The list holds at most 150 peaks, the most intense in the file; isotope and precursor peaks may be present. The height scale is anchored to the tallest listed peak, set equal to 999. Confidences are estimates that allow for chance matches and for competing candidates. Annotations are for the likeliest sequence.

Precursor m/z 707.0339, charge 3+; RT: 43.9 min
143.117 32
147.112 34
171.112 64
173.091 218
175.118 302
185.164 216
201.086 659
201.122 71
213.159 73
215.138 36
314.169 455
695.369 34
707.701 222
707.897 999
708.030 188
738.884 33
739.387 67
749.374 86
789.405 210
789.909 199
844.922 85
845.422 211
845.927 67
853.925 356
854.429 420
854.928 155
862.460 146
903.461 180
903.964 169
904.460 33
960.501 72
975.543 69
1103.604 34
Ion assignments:
y_1: 175.118
y_6: 749.374
y_7: 862.460
y_8: 975.543
y_9: 1103.604
y_12²⁺: 695.369
y_13²⁺: 738.884
y_14²⁺: 789.405
y_15²⁺: 853.925
y_16²⁺: 903.461
b_2: 201.086
b_3: 314.169
y_15-H2O²⁺: 844.922
a_2: 173.091
LV-CO internal: 185.164
LV internal: 213.159
y_14²⁺+i: 789.909
y_15²⁺+i: 854.429
y_15²⁺+2i: 854.928
y_16²⁺+i: 903.964
y_16²⁺+2i: 904.460
Potential peptides:
* AELVETSGTQQLLEETSKR | very strong, 99%
Formula: C88H151N25O35 | Mass error: -0.3 ppm | Share of listed intensity explained: 67% | Bonds covered: 11 of 18 | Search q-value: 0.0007 | Observed mass: 2118.080 Da | Residues whose order the peaks leave open: A1-E2, G8-Q10, E14-K18

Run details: For digestion, trypsin was used. The instrument in this experiment was Q Exactive.